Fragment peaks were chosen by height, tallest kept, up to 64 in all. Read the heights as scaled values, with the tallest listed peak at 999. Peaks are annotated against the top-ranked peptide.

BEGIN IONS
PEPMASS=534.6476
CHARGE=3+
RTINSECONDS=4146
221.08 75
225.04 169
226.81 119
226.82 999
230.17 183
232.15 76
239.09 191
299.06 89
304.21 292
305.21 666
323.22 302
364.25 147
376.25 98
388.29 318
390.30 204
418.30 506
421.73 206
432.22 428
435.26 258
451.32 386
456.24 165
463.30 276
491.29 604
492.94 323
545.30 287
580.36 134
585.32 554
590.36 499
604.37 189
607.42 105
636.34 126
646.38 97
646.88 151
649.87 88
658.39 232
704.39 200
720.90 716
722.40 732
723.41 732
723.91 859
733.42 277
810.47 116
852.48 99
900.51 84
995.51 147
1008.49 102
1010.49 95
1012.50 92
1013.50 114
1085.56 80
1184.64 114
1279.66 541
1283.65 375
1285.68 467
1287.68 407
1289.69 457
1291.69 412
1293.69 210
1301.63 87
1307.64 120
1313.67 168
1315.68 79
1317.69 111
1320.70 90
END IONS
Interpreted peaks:
mz,ion
451.32,y1 +K(+304.21)
607.42,y2 +R
304.21,y2 2+
435.26,y4 2+ +FD
1184.64,y6 +WE
418.30,b1 +(+304.21)-I
604.37,b2 +W
733.42,b3 +E
995.51,b5 +FD
852.48,y4-NH3
390.30,a1
305.21,cleaved tag
Candidates:
  (+304.21)-IWEFDRK(+304.21)	strong, 90%
Mods: a TMTpro tag on the N-terminus and a TMTpro tag on K7
Calculated mass: 1600.9223 Da
Backbone bonds with an ion: 5 of 6
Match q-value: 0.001
Source protein: Heptosyltransferase (Bd2366, Q6MKM2)
Position in protein: 62-68
Taxon: Bdellovibrio bacteriovorus
Stretches of unproven order: F4-D5

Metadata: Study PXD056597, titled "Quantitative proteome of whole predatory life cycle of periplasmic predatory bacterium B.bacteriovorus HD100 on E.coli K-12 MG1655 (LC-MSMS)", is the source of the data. Sample source (organism): Bdellovibrio bacteriovorus HD100. Experimental condition: strain: HD100 and K-12 MG1655; material: cell pellet; genotype: wild type; medium: Ca/HEPES buffer. The peptides come from proteins digested with trypsin. The spectra were recorded on Orbitrap Fusion Lumos.